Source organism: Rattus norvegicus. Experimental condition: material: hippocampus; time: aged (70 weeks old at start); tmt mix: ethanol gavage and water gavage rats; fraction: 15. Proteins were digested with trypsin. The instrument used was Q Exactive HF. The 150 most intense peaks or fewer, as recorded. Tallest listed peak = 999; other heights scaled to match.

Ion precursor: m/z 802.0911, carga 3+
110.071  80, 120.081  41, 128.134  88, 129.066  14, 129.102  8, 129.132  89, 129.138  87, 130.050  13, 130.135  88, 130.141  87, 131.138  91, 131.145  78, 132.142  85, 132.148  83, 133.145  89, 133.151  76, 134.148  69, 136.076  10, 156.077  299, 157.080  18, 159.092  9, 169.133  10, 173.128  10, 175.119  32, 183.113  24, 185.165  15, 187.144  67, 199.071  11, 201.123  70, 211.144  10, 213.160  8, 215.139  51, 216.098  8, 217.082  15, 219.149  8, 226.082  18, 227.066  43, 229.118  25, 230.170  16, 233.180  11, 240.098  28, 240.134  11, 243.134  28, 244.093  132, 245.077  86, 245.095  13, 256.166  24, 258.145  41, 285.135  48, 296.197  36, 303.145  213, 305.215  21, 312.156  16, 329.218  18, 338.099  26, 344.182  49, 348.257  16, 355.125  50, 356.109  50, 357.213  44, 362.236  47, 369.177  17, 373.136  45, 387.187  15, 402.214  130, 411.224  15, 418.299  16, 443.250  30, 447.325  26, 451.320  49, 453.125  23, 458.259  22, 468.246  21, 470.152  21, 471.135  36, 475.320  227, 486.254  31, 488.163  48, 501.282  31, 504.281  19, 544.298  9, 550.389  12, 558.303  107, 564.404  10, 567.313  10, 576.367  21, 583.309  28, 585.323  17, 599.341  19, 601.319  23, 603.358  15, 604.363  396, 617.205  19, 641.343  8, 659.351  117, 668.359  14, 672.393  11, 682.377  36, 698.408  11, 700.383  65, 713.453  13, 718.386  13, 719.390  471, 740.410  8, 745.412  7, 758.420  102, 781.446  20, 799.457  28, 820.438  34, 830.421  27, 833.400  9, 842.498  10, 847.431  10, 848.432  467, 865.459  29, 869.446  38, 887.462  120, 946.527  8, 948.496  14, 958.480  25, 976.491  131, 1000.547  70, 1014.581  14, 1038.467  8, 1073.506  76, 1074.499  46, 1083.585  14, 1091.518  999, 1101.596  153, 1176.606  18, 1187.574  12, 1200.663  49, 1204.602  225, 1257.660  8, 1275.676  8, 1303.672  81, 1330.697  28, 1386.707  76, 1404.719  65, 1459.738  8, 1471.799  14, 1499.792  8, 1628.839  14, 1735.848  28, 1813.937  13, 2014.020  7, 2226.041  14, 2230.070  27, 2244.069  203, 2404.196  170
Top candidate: [TMTpro]-GIEDEQDLVTLEVTGVVFH, probability 0.99
Elemental formula: C101[13C]7H171N23[15N]2O36 | Calculated monoisotopic mass: 2403.2494 Da | Precursor mass error: +0.9 ppm | Share of listed intensity explained: 81% | Bond coverage: 18 of 18 | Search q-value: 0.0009 | Protein: Neurocan core protein (Ncan, P55067) | Termini: one end was not made by the enzyme | Residues whose order the peaks leave open: none
Labelled peaks: y1 (156.08); y2 (303.15); y3 (402.21); y4 (501.28); y5 (558.30); y6 (659.35); y7 (758.42); y8 (887.46); y9 (1000.55); y10 (1101.60); y11 (1200.66); b1 (362.24); b2 (475.32); b3 (604.36); b4 (719.39); b5 (848.43); b6 (976.49); b7 (1091.52); b8 (1204.60); b9 (1303.67); b10 (1404.72); y2-H2O (285.14); y6-H2O (641.34); y7-H2O (740.41); y8-H2O (869.45); y10-H2O (1083.59); b5-H2O (830.42); b6-H2O (958.48); b7-H2O (1073.51); b8-NH3 (1187.57); b10-H2O (1386.71); b11-H2O (1499.79); b12-H2O (1628.84); a2 (447.33); a3 (576.37); a5 (820.44); a6 (948.50); a8 (1176.61); a9 (1275.68); internal VT-CO (173.13); internal VT-H2O (183.11); internal LV-CO (185.17); internal TL-CO (187.14); internal VT (201.12); internal LV (213.16); internal TL (215.14); internal QD-CO (216.10); internal ED-CO (217.08); internal ED-H2O (227.07); internal DL (229.12); internal VTG-H2O (240.13); internal IE (243.13); internal QD (244.09); internal ED (245.08); internal GVV (256.17); internal VTG (258.15); internal TLE (344.18); internal DEQ-H2O (355.13); internal VTGV (357.21); internal DEQ (373.14); internal EVTG (387.19); internal VTLE (443.25); internal DEQD (488.16); imm H (110.07); imm F (120.08); cleaved tag (305.22); reporter (128.13); reporter (129.13); reporter (129.14); reporter (130.14); reporter (130.14); reporter (131.14); reporter (131.15); reporter (132.14); reporter (132.15); reporter (133.15); reporter (133.15); reporter (134.15); y1 13C (157.08); internal QD 13C (245.10)